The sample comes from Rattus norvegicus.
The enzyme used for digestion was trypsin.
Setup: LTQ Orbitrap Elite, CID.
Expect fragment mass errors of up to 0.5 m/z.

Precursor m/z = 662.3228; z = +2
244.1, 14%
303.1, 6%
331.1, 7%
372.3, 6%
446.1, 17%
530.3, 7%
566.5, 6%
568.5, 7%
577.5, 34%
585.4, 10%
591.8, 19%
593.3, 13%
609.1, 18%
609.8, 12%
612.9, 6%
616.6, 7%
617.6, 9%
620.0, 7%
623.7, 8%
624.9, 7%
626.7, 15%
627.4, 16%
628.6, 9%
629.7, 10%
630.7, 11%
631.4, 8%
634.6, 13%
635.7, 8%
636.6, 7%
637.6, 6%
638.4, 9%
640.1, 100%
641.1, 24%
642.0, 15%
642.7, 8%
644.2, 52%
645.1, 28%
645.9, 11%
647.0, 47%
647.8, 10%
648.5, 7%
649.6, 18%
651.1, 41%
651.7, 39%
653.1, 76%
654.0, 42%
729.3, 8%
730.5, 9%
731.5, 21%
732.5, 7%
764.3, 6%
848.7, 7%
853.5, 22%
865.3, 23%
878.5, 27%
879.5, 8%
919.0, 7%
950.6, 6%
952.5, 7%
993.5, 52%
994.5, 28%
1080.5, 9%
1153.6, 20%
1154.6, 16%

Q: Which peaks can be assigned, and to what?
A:
244.1 y2+ +PK
372.3 y3+ +K
530.3 y5+ +AS
731.5 y7+ +SN
878.5 y8+ +F
993.5 y9+ +D
1153.6 y10+ +C[+57.0215]
577.5 y10++
331.1 b2+ +[+57.0215]-IC[+57.0215]
446.1 b3+ +D
593.3 b4+ +F
865.3 b7+ +SNA
952.5 b8+ +S
1080.5 b9+ +K
627.4 y6-NH3+
303.1 a2+
653.1 p-H2O++
732.5 y7+ isotope
879.5 y8+ isotope
994.5 y9+ isotope
1154.6 y10+ isotope

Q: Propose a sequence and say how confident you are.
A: [+57.0215]-IC[+57.0215]DFSNASKPK (good)

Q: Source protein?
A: Peroxisomal multifunctional enzyme type 2 (Hsd17b4, P97852), residues 276 to 286.